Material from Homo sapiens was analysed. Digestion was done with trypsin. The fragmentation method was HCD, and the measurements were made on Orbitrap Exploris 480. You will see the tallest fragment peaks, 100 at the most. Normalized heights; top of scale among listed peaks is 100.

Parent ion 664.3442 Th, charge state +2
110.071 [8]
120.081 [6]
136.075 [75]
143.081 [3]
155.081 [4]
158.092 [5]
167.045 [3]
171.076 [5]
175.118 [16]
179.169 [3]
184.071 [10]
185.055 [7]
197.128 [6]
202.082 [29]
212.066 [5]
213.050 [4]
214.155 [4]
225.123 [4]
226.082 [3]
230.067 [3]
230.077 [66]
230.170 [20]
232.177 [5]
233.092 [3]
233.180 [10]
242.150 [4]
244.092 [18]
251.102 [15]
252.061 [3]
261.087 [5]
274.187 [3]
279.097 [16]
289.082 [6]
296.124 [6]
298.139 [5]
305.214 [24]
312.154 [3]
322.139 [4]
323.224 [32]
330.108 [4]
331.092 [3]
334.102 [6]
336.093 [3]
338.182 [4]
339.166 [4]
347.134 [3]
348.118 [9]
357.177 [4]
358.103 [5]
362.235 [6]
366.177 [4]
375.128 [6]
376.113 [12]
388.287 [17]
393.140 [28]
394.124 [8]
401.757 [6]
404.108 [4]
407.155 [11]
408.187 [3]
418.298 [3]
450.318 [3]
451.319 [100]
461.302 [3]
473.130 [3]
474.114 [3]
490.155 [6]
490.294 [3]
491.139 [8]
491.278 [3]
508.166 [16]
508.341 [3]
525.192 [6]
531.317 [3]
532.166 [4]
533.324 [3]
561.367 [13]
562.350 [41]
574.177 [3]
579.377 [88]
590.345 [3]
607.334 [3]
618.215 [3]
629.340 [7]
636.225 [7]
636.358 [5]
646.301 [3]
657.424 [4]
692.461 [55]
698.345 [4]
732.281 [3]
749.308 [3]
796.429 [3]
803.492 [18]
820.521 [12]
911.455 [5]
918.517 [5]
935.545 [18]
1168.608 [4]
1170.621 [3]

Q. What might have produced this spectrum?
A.
  NDYDQLQK[TMTpro]: very strong, 99%

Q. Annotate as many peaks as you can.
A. 451.319 (y1) | 579.377 (y2) | 692.461 (y3) | 820.521 (y4) | 935.545 (y5) | 230.077 (b2) | 393.140 (b3) | 508.166 (b4) | 636.225 (b5) | 749.308 (b6) | 561.367 (y2-H2O) | 562.350 (y2-NH3) | 803.492 (y4-NH3) | 918.517 (y5-NH3) | 212.066 (b2-H2O) | 213.050 (b2-NH3) | 375.128 (b3-H2O) | 376.113 (b3-NH3) | 490.155 (b4-H2O) | 491.139 (b4-NH3) | 618.215 (b5-H2O) | 732.281 (b6-NH3) | 202.082 (a2) | 214.155 (int QL-CO) | 242.150 (int QL) | 244.092 (int DQ) | 251.102 (int DY-CO) | 279.097 (int DY) | 357.177 (int DQL) | 394.124 (int DYD) | 407.155 (int YDQ) | 136.075 (imm(Y)) | 305.214 (intact tag)

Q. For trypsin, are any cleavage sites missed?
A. The peptide contains none.

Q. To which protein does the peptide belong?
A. Desmoplakin (DSP, P15924), residues 1137 to 1144.